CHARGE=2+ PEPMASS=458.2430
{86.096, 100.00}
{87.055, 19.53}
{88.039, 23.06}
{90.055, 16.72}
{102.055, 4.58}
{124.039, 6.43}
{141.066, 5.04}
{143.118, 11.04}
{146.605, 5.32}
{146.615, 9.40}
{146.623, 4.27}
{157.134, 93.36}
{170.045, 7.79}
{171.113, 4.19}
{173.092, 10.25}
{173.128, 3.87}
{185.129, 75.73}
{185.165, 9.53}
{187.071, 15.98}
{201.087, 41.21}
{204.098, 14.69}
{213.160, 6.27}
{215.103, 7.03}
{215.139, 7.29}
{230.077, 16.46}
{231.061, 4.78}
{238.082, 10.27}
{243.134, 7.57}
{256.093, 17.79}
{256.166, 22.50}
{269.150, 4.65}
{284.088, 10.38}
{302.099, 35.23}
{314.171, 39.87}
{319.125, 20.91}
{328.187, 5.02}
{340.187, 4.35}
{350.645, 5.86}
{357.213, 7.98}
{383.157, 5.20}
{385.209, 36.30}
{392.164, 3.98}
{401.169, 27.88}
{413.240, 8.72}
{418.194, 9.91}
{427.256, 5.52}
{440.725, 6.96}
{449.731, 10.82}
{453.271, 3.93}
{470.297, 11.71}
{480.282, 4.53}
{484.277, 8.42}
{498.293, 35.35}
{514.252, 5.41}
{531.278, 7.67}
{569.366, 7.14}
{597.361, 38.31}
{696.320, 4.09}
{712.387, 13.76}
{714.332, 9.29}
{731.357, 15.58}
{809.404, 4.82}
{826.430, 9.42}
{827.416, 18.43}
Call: ALAELVDNA (0.99)
Chemical formula: C39H66N10O15
Theoretical neutral mass: 914.4709 Da
Mass error: +0.6 ppm
Share of listed intensity explained: 86%
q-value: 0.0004
Source protein: ATPase MORC2 (MORC2, Q9Y6X9)
Species: Homo sapiens
Order taken from the database: A1-L2
Annotated peaks:
86.096  Imm-L/I
157.134  a2
185.129  b2
201.087  internal AE
314.171  internal LAE
597.361  b6
385.209  b4
498.293  b5
302.099  y3-NH3
401.169  y4-NH3
88.039  Imm-D
256.166  b3
319.125  y3
87.055  Imm-N
827.416  y8-NH3
90.055  y1
230.077  internal DN
187.071  y2-NH3
731.357  y7
204.098  y2
712.387  b7
470.297  a5
449.731  p-NH3²⁺
173.092  internal AE-CO
418.194  y4
185.165  internal LV-CO
826.430  b8
714.332  y7-NH3
413.240  internal AELV
357.213  a4
531.278  y5
243.134  internal EL
215.139  internal EL-CO
569.366  a6
215.103  internal VD
213.160  internal LV
427.256  internal LAEL
514.252  y5-NH3
328.187  internal LVD
809.404  b8-NH3
102.055  Imm-E
480.282  b5-H2O

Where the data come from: Organism(s): Homo sapiens. Protease digestion: not performed. For these measurements the instrument was Orbitrap Fusion and fragmentation was done by HCD.